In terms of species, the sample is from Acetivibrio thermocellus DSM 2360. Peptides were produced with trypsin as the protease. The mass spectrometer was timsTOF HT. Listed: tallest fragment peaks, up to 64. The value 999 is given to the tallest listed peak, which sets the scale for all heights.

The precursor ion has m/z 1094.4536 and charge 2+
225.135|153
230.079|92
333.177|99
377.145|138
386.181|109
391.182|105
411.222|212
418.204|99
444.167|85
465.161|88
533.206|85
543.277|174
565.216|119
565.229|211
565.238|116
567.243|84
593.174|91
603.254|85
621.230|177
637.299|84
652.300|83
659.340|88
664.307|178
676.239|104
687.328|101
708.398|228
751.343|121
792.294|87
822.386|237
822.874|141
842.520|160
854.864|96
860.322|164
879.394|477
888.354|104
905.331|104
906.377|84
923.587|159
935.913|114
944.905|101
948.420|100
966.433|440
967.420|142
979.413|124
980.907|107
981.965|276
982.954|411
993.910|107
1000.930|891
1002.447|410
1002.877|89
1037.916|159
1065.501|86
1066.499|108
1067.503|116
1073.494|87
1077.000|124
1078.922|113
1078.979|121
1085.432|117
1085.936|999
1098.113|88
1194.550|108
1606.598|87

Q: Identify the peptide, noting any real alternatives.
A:
1) DNFQDNGNW(+31.99)VSQSVM(+15.99)DQR [90%]

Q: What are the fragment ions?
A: 1085.936 = precursor-NH3++; 879.394 = y7; 966.433 = y8; 664.307 = y5; 377.145 = b3; 751.343 = y6; 1085.432 = precursor-H2O++; 565.238 = y4; 1067.503 = y9 iso2; 1066.499 = y9 iso1; 905.331 = b8; 948.420 = y8-H2O; 418.204 = y3; 230.079 = b2; 1065.501 = y9; 906.377 = y15++

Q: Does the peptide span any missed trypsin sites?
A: Missed sites: 0.

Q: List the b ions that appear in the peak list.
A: b2, b3 and b8.

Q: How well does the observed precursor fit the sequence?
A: The computed m/z is 1094.4534; the error is therefore +0.1 ppm.